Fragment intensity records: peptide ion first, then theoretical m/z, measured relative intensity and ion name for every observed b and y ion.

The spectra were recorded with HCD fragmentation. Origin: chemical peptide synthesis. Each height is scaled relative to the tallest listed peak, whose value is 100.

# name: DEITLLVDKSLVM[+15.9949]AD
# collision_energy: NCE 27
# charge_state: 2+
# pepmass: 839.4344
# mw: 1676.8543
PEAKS
{134.045, 4} (y1)
{205.082, 19} (y2)
{245.077, 79} (b2)
{352.117, 100} (y3)
{358.161, 41} (b3)
{451.186, 26} (y4)
{459.209, 59} (b4)
{557.803, 3} (b10^2+)
{564.270, 5} (y5)
{572.293, 46} (b5)
{614.345, 5} (b11^2+)
{651.302, 5} (y6)
{663.879, 7} (b12^2+)
{685.377, 48} (b6)
{737.397, 6} (b13^2+)
{772.916, 1} (b14^2+)
{779.397, 15} (y7)
{784.445, 22} (b7)
{894.424, 53} (y8)
{899.472, 4} (b8)
{993.492, 71} (y9)
{1027.567, 2} (b9)
{1106.576, 60} (y10)
{1114.599, 15} (b10)
{1219.660, 19} (y11)
{1227.683, 23} (b11)
{1320.708, 20} (y12)
{1326.751, 28} (b12)
{1473.787, 2} (b13)

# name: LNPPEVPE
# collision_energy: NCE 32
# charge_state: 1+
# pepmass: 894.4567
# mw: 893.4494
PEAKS
{228.134, 9} (b2)
{245.113, 12} (y2)
{344.182, 2} (y3)
{570.277, 4} (y5)
{650.351, 22} (b6)
{667.330, 100} (y6)

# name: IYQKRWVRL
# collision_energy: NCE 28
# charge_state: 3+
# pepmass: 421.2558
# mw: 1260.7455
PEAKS
{429.277, 4} (y6^2+)
{493.306, 33} (y7^2+)
{573.351, 1} (y4)
{574.838, 100} (y8^2+)

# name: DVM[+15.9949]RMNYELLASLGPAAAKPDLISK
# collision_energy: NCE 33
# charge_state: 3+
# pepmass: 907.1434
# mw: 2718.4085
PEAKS
{147.113, 34} (y1)
{234.145, 57} (y2)
{347.229, 14} (y3)
{460.313, 27} (y4)
{463.697, 19} (b7^2+)
{528.218, 57} (b8^2+)
{555.830, 52} (y11^2+)
{584.340, 42} (y12^2+)
{584.760, 59} (b9^2+)
{640.882, 15} (y13^2+)
{641.302, 20} (b10^2+)
{672.393, 100} (y6)
{763.323, 17} (b6)
{800.488, 27} (y7)
{871.525, 34} (y8)
{889.434, 13} (b16^2+)
{942.562, 22} (y9)
{1013.599, 14} (y10)
{1055.428, 84} (b8)
{1110.652, 61} (y11)
{1167.673, 84} (y12)
{1168.513, 72} (b9)
{1281.597, 21} (b10)
{1352.634, 11} (b11)
{1367.789, 13} (y14)
{1552.750, 10} (b13)

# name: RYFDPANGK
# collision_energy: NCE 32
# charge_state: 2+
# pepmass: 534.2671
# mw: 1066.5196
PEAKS
{147.113, 11} (y1)
{204.134, 21} (y2)
{301.151, 8} (y6^2+)
{318.177, 12} (y3)
{340.164, 6} (b5^2+)
{389.214, 3} (y4)
{467.240, 4} (b3)
{486.267, 40} (y5)
{582.267, 100} (b4)
{679.320, 4} (b5)
{750.357, 21} (b6)
{864.400, 13} (b7)
{921.421, 6} (b8)

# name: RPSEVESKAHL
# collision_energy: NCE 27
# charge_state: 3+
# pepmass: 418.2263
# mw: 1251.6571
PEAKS
{132.102, 14} (y1)
{254.161, 7} (b2)
{269.161, 18} (y2)
{278.166, 34} (y5^2+)
{340.198, 14} (y3)
{341.193, 9} (b3)
{342.687, 5} (y6^2+)
{392.222, 14} (y7^2+)
{468.293, 9} (y4)
{470.236, 100} (b4)
{492.759, 5} (b9^2+)
{548.785, 5} (y10^2+)
{555.325, 43} (y5)
{561.289, 61} (b10^2+)
{569.304, 48} (b5)
{684.367, 30} (y6)
{698.347, 25} (b6)
{783.436, 5} (y7)
{785.379, 2} (b7)

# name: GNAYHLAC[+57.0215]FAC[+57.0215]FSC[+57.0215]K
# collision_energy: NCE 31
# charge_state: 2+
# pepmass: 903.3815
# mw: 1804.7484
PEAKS
{147.113, 59} (y1)
{172.072, 38} (b2)
{243.109, 68} (b3)
{307.143, 63} (y2)
{394.175, 73} (y3)
{541.244, 36} (y4)
{543.231, 72} (b5)
{656.315, 68} (b6)
{700.799, 40} (y11^2+)
{727.352, 37} (b7)
{772.312, 42} (y6)
{782.331, 9} (y12^2+)
{887.383, 18} (b8)
{919.380, 18} (y7)
{1034.451, 9} (b9)
{1079.411, 45} (y8)
{1105.488, 25} (b10)
{1150.448, 100} (y9)
{1263.532, 70} (y10)
{1265.519, 27} (b11)
{1400.591, 38} (y11)

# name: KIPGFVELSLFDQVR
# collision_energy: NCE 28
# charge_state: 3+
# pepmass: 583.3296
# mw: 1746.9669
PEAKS
{175.119, 5} (y1)
{242.186, 8} (b2)
{274.187, 4} (y2)
{321.702, 1} (b6^2+)
{332.674, 9} (y5^2+)
{386.224, 7} (b7^2+)
{389.216, 5} (y6^2+)
{402.246, 12} (y3)
{432.732, 1} (y7^2+)
{442.766, 4} (b8^2+)
{486.282, 6} (b9^2+)
{489.274, 2} (y8^2+)
{517.273, 38} (y4)
{542.824, 2} (b10^2+)
{543.329, 9} (b5)
{616.358, 1} (b11^2+)
{642.397, 8} (b6)
{664.341, 100} (y5)
{753.901, 8} (y13^2+)
{771.440, 30} (b7)
{777.425, 26} (y6)
{864.457, 40} (y7)
{884.524, 8} (b8)
{971.556, 14} (b9)
{977.541, 9} (y8)
{1084.640, 7} (b10)
{1106.584, 4} (y9)

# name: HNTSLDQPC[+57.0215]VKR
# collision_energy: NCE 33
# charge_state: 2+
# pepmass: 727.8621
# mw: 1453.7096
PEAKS
{175.119, 38} (y1)
{252.109, 100} (b2)
{353.157, 14} (b3)
{440.189, 10} (b4)
{659.366, 55} (y5)
{668.300, 26} (b6)
{787.424, 50} (y6)
{796.358, 17} (b7)
{902.451, 24} (y7)
{1015.535, 10} (y8)
{1102.567, 38} (y9)
{1152.510, 12} (b10)
{1203.615, 76} (y10)
{1317.658, 45} (y11)

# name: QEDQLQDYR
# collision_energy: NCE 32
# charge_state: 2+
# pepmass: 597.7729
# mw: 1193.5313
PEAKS
{175.119, 12} (y1)
{258.108, 7} (b2)
{338.182, 100} (y2)
{373.135, 18} (b3)
{453.209, 27} (y3)
{501.194, 2} (b4)
{581.268, 44} (y4)
{694.352, 30} (y5)
{822.410, 10} (y6)
{937.437, 26} (y7)
{1066.480, 5} (y8)

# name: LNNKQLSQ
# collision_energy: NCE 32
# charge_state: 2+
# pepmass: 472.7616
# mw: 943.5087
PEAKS
{147.076, 100} (y1)
{228.134, 37} (b2)
{234.108, 78} (y2)
{470.272, 16} (b4)
{598.331, 50} (b5)
{603.346, 20} (y5)
{711.415, 18} (b6)
{717.389, 40} (y6)
{798.447, 44} (b7)
{831.432, 34} (y7)